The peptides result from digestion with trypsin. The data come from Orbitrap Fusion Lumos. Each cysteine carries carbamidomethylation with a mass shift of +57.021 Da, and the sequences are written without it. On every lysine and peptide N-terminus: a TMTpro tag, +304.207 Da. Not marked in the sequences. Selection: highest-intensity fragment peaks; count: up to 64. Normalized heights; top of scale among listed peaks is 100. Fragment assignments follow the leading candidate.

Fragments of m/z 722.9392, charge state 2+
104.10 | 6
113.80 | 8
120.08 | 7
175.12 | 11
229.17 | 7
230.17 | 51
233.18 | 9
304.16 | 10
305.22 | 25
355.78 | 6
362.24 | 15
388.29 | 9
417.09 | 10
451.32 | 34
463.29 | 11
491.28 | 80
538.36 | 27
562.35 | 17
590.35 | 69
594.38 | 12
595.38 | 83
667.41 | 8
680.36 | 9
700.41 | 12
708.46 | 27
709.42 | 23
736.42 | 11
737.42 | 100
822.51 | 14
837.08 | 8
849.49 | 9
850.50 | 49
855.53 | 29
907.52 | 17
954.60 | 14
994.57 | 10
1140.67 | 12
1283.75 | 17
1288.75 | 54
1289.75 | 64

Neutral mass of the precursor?
The m/z less the proton mass (1.00728), all multiplied by 2, is 1443.864 Da.

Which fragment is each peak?
m/z 120.08: imm(F)
m/z 305.22: whole tag
m/z 362.24: b1
m/z 451.32: y1
m/z 463.29: a2
m/z 491.28: b2
m/z 538.36: y2
m/z 562.35: a3
m/z 590.35: b3
m/z 595.38: y3
m/z 708.46: y4
m/z 709.42: a4
m/z 737.42: b4
m/z 822.51: a5
m/z 850.50: b5
m/z 855.53: y5
m/z 907.52: b6
m/z 954.60: y6
m/z 994.57: b7

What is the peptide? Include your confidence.
GEVFIGSK
Estimated confidence: almost certain
Competing matches: none in contention

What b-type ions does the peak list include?
b1, b2, b3, b4, b5, b6 and b7.

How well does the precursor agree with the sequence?
Computed m/z 722.9364, giving +3.9 ppm error.

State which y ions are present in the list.
y1, y2, y3, y4, y5 and y6.

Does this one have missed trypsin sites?
Count: 0.